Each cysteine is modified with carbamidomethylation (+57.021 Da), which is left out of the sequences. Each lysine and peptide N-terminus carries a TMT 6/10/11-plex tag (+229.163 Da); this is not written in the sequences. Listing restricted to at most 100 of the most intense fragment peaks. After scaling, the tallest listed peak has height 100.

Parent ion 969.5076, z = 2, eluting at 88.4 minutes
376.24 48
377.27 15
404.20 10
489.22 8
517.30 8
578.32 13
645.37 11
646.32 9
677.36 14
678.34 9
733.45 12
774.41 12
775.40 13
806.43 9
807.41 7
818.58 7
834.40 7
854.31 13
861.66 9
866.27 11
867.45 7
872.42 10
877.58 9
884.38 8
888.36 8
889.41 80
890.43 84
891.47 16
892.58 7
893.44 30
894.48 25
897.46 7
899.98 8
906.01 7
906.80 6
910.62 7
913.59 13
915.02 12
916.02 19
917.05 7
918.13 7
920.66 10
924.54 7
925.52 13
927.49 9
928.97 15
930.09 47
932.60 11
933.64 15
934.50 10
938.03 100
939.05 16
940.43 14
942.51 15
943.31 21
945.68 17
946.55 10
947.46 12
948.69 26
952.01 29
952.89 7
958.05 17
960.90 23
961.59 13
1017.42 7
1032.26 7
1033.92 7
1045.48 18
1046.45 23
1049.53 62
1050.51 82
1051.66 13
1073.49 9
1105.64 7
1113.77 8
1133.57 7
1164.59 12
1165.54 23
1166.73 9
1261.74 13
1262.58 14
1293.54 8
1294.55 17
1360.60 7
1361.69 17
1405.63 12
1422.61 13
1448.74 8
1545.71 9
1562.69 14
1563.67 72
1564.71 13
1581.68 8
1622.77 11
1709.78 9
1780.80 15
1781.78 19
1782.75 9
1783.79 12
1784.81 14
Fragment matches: 376.24 [y1 or a2] | 404.20 [b2] | 489.22 [a3] | 517.30 [b3] | 578.32 [y3] | 645.37 [b4] | 677.36 [y4] | 774.41 [b5] | 806.43 [y5] | 872.42 [b6-NH3] | 889.41 [b6] | 893.44 [y6] | 1017.42 [a8] | 1045.48 [b8] | 1049.53 [y8] | 1164.59 [y9] | 1293.54 [y10] | 1360.60 [b11] | 1545.71 [b13-NH3] | 1562.69 [b13]
Hits: {"SSIQEDGVSEVSDK": "99%"}
Modifications: only the fixed ones
Elemental formula: C75[13C]8H138N18[15N]2O32
Calculated monoisotopic mass: 1936.9995 Da
Bonds covered: 10 of 13
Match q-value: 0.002
Species: Mus musculus

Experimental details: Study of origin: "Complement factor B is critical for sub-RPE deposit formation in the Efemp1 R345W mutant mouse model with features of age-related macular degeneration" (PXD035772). In terms of species, the sample is from Mus musculus. Protein cleavage by trypsin. Note that the data were acquired on Orbitrap Fusion Lumos with CID fragmentation. MS2 resolution: low (0.5 m/z tolerance).